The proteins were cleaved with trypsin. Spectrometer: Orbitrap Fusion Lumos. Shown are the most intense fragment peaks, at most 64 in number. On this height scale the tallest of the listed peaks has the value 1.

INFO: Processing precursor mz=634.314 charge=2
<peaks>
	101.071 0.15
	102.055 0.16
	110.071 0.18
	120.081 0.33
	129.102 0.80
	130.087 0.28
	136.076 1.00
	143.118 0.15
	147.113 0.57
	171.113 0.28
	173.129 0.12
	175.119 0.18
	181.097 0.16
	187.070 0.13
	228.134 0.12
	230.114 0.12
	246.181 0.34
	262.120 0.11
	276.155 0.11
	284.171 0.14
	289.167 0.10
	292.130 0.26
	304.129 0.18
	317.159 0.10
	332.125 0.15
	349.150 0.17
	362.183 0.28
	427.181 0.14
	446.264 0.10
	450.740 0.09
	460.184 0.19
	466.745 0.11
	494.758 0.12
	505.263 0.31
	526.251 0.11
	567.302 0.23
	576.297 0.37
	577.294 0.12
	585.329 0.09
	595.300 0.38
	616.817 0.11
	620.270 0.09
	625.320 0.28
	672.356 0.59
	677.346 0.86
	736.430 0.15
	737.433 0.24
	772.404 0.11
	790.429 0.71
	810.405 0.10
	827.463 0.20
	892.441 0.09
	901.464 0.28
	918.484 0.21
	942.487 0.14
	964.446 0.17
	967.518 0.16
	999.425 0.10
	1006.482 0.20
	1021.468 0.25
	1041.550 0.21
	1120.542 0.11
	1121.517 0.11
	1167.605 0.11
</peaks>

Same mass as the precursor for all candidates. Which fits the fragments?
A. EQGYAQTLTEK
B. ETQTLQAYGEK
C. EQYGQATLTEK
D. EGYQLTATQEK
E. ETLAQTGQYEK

EGYQLTATQEK, labeled D. Series b and y, matched ions: 4 for A, 3 for B, 4 for C, 9 for D and 3 for E.

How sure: near certain
Interpreted peaks:
y_1: 147.113
y_2: 276.155
y_4: 505.263
y_5: 576.297
y_6: 677.346
y_7: 790.429
y_8: 918.484
b_2: 187.070
b_10: 1121.517
y_1-H2O: 129.102
y_1-NH3: 130.087
y_8-NH3: 901.464
y_8-H2O^2+: 450.740
y_10-H2O: 1120.542
b_3-H2O: 332.125
b_4-H2O: 460.184
a_1: 102.055
int GYQ: 349.150
imm(Q): 101.071
imm(Y): 136.076